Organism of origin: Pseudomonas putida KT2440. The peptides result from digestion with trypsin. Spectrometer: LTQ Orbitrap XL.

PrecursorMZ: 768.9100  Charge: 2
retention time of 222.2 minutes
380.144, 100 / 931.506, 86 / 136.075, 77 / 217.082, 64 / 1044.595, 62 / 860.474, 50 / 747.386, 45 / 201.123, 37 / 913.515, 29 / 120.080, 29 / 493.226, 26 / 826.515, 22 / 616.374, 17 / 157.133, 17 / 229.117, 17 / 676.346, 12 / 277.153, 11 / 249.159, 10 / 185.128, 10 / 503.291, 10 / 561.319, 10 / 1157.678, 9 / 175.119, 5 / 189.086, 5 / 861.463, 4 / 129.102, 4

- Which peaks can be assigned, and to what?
  561.319 [y_5], 676.346 [y_6], 747.386 [y_7], 860.474 [y_8], 931.506 [y_9], 1044.595 [y_10], 1157.678 [y_11], 217.082 [b_2], 380.144 [b_3], 493.226 [b_4], 861.463 [b_8], 129.102 [y_1-H2O], 201.123 [y_2-NH3], 913.515 [y_9-H2O], 189.086 [a_2], 157.133 [internal-LA-CO], 185.128 [internal-LA], 249.159 [internal-YL-CO], 277.153 [internal-YL], 136.075 [imm. Y]

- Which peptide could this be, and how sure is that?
  SEYLLALADTLEAK
ID confidence: 99%

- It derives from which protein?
  NAD+-dependent succinate semialdehyde dehydrogenase (sad-II, Q88I50), residues 55 to 68.